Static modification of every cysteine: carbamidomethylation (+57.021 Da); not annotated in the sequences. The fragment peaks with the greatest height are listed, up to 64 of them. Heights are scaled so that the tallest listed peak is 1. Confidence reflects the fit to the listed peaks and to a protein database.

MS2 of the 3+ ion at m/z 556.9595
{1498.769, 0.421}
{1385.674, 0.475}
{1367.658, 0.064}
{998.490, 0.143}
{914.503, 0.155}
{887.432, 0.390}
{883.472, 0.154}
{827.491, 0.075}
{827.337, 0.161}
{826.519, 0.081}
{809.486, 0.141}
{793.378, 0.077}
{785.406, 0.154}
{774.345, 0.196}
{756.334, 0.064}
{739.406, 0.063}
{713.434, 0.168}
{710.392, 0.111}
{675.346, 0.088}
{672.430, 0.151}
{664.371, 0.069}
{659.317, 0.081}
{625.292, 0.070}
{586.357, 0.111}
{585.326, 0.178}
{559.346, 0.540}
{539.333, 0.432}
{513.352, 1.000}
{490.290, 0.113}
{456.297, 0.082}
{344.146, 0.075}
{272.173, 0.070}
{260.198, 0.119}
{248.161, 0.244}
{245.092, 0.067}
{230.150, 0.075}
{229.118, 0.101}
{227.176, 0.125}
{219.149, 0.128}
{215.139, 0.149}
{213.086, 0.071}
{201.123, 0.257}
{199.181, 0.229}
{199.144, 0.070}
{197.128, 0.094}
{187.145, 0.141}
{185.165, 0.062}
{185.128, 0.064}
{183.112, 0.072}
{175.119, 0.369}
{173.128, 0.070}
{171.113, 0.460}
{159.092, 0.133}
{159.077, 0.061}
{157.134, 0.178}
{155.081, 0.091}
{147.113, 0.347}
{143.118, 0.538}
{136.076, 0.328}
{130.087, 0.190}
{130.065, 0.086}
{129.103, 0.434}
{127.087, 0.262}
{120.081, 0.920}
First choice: VALSENDMHLPTLTK
Match probability: 0.50
Alternatives: VALSENDMHLPTITK (0.50)
Mass alone cannot separate the I and L versions.
Assignments, taking the likeliest candidate: 147.113 y_1, 248.161 y_2, 559.346 y_5, 672.430 y_6, 809.486 y_7, 1385.674 y_12, 1498.769 y_13, 785.406 y_14 2+, 171.113 b_2, 129.103 y_1-H2O, 130.087 y_1-NH3, 230.150 y_2-H2O, 1367.658 y_12-H2O, 143.118 a_2

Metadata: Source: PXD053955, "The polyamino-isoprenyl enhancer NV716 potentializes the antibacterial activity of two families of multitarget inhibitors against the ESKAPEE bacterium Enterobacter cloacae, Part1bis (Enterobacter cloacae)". The sample derives from Enterobacter cloacae. The digesting enzyme was trypsin. Instrument for these spectra: Q Exactive Plus. The peak lists were processed by MaxQuant, which moves fragments of known charge to their 1+ m/z.